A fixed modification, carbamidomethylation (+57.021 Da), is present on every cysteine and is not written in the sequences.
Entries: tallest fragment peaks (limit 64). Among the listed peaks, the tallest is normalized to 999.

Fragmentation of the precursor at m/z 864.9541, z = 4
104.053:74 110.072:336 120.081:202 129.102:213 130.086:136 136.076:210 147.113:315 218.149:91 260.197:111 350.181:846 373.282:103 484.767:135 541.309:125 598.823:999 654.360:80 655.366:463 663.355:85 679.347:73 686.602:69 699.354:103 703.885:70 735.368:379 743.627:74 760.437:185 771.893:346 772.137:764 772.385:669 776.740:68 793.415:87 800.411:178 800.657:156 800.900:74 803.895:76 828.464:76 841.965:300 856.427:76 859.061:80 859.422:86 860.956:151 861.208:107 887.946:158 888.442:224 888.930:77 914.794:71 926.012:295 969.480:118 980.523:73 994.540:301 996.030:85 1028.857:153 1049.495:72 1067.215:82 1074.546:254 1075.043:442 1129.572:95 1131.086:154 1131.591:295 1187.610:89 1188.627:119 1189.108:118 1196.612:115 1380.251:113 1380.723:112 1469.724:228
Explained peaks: 147.113 = y1 | 260.197 = y2 | 373.282 = y3 | 1469.724 = y12 | 735.368 = y12++ | 803.895 = y13++ | 887.946 = y15++ | 969.480 = y16++ | 1074.546 = y18++ | 1131.086 = y19++ | 699.354 = b6 | 350.181 = b6++ | 484.767 = b9++ | 541.309 = b10++ | 598.823 = b11++ | 655.366 = b12++ | 703.885 = b13++ | 760.437 = b14++ | 841.965 = b15++ | 926.012 = b17++ | 994.540 = b18++ | 776.740 = b21+++ | 129.102 = y1-H2O | 130.086 = y1-NH3 | 110.072 = imm H | 120.081 = imm F | 136.076 = imm Y | 888.442 = y15++ isotope | 1075.043 = y18++ isotope | 1131.591 = y19++ isotope
Best candidate: ARRAEDGIVLDLPLYPAHPQDFHEVEDLIK, probable
Formula: C156H242N42O47; Theoretical neutral mass: 3455.7838 Da; Precursor error: +1.0 ppm; Source protein: Phenazine biosynthesis-like domain-containing protein (PBLD, P30039); Species: Homo sapiens; Precursor neutral mass: 3455.787 Da; Stretches of unproven order: A1-D6, G7-V9, P16-A17, P19-D21, F22-D27

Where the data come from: Source organism: Homo sapiens. Conditions of this sample: method: Q Exactive, LC-MS/MS. The protein sample was treated with trypsin for digestion. The data were collected using HCD fragmentation.